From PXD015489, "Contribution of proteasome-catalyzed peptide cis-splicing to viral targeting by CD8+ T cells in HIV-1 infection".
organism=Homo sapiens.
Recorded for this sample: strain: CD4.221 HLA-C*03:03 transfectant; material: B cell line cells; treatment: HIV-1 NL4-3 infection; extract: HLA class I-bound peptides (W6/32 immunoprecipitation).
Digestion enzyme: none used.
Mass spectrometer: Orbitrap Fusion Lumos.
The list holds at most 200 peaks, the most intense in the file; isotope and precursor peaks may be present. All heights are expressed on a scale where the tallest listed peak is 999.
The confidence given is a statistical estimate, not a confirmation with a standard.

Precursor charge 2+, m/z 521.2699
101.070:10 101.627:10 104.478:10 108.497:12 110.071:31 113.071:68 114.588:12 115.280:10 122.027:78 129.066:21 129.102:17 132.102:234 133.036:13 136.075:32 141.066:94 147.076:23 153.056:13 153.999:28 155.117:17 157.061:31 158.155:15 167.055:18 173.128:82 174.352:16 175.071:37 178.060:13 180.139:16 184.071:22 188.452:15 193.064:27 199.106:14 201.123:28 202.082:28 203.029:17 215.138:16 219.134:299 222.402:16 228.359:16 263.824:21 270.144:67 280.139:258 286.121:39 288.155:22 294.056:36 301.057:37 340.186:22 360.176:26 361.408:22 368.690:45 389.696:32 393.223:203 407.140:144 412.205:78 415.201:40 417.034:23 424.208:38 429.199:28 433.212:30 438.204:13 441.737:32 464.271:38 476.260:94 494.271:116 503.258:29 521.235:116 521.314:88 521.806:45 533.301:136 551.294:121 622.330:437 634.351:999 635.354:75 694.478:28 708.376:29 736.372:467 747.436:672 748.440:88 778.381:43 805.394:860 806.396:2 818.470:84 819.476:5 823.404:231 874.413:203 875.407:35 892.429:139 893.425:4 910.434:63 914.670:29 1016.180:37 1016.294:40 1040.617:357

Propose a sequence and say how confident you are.
AAHLTGANSSL [firm]

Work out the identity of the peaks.
132.10 is y1 +L | 219.13 is y2 +S | 280.14 is b3 +AAH | 393.22 is b4 +L | 494.27 is b5 +T | 551.29 is b6 +G | 622.33 is b7 +A | 736.37 is b8 +N | 368.69 is b8^2 | 823.40 is b9 +S | 412.21 is b9^2 | 910.43 is b10 +S | 201.12 is y2-18 | 288.16 is y3-18 | 476.26 is b5-18 | 360.18 is b8-17^2 | 805.39 is b9-18 | 892.43 is b10-18 | 708.38 is a8 | 101.07 is internal GA-28 | 129.07 is internal GA | 147.08 is internal SS-28 | 157.06 is internal SS-18 | 175.07 is internal SS | 184.07 is internal NS-18 | 202.08 is internal NS | 215.14 is internal LT | 110.07 is immonium H | 806.40 is b9-18+i | 893.43 is b10-18+i

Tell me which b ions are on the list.
b3, b4, b5, b6, b7, b8, b9 and b10.

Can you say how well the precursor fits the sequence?
By calculation the m/z is 521.2698, which means an error of +0.2 ppm.

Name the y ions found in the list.
y1 and y2.